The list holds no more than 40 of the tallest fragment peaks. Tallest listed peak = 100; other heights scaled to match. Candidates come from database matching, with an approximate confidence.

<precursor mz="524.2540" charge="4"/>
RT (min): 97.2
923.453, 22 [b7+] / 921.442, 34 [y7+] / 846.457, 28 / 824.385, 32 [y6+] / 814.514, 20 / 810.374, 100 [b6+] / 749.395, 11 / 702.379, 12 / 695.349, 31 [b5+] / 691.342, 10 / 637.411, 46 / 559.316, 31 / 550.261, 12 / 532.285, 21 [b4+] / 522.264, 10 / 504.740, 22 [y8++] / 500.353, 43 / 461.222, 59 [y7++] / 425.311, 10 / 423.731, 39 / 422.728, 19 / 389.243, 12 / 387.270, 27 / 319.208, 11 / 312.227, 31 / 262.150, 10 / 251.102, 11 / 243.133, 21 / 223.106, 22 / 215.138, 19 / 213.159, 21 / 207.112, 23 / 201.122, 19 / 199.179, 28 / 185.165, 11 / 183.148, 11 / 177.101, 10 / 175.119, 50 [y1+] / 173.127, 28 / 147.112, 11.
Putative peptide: FRVEYDIYSPEDNYKR
How sure: very strong
Lower-ranked matches: none in contention
Modified residues: none
Calculated mass: 2092.9854 Da
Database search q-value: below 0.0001
Protein's organism: Saccharomyces cerevisiae
Residues the ladder does not order: F1-E4, E11-K15

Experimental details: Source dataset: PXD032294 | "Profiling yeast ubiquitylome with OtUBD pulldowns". The sample originates from Saccharomyces cerevisiae. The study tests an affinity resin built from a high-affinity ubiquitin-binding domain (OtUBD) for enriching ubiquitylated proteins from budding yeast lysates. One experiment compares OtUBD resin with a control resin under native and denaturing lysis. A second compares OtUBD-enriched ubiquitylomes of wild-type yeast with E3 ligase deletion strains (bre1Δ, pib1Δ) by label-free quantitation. Sample details: material: whole cell lysate, affinity pulldown eluate; medium: YPD; time: mid-exponential phase. The digesting enzyme was trypsin. Data acquired on Q Exactive.